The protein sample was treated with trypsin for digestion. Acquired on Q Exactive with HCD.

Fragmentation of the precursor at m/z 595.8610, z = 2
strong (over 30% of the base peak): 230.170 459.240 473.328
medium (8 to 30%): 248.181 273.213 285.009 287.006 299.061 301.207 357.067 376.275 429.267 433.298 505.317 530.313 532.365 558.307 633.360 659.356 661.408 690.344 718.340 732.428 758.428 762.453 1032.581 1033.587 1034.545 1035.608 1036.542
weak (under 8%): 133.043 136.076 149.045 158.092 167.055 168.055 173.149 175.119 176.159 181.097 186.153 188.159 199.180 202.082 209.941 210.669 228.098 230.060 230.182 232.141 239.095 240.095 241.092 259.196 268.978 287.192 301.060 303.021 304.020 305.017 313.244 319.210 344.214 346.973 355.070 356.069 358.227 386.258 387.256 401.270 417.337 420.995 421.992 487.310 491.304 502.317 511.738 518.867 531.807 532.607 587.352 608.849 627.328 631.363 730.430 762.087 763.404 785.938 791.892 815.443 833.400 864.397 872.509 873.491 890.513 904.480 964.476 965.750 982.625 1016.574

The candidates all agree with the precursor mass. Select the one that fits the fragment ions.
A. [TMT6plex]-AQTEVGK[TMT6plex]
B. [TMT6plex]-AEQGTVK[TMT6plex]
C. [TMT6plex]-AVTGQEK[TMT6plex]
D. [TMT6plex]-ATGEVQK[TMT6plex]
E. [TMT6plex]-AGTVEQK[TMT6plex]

A - [TMT6plex]-AQTEVGK[TMT6plex].

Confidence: high, 99%
Labelled peaks:
230.170,tag ion
273.213,a1
301.207,b1
376.275,y1
401.270,a2
429.267,b2
433.298,y2
502.317,a3
530.313,b3
532.365,y3
587.352,precursor-NH3++
631.363,a4
659.356,b4
661.408,y4
730.430,a5
758.428,b5
762.453,y5
815.443,b6
872.509,y6-H2O
873.491,y6-NH3
890.513,y6